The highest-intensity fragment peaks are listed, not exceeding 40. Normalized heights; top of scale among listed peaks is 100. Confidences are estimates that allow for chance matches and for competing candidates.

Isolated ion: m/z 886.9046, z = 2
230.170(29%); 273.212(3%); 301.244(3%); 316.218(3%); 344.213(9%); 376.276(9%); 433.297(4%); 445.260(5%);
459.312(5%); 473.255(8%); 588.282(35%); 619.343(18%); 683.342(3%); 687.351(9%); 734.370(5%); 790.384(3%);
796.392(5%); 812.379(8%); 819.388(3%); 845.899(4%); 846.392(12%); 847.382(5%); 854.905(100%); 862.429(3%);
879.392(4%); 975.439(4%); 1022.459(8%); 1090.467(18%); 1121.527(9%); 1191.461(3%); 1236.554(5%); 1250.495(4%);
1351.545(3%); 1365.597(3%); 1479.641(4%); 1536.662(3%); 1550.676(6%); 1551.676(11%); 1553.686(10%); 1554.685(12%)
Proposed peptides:
1) (tmt)-NEDVC(cam)QDC(cam)M(ox)K(tmt) 0.99
Mods: a TMT 6/10/11-plex tag on the N-terminus, carbamidomethylation on C5, carbamidomethylation on C8, oxidation on M9 and a TMT 6/10/11-plex tag on K10; Formula: C64[13C]8H119N17[15N]2O26S3; Bonds covered: 9 of 9; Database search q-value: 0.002; Source protein: Prosaposin (Psap, P10960); Species: Rattus norvegicus; Neutral mass: 1771.795 Da; Cleavage: one end was not made by the enzyme
Peak labels: 230.170 tag ion | 316.218 a1 | 344.213 b1 | 376.276 y1 | 445.260 a2 | 459.312 y2-CH4SO | 473.255 b2 | 588.282 b3 | 619.343 y3-CH4SO | 683.342 y3 | 687.351 b4 | 734.370 y4-CH4SO | 819.388 a5 | 847.382 b5 | 854.905 p-CH4SO^2 | 862.429 y5-CH4SO | 975.439 b6 | 1022.459 y6-CH4SO | 1090.467 b7 | 1121.527 y7-CH4SO | 1236.554 y8-CH4SO | 1250.495 b8 | 1365.597 y9-CH4SO

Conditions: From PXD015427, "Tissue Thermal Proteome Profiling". Sample organism: Rattus norvegicus. Heated tissue or blood lysates processed with modified SP3, trypsin digestion, TMT10 labelling; shotgun LC-MS/MS on Q Exactive and Orbitrap Fusion Lumos. The peptides come from proteins digested with trypsin. Fragment ions were generated by HCD.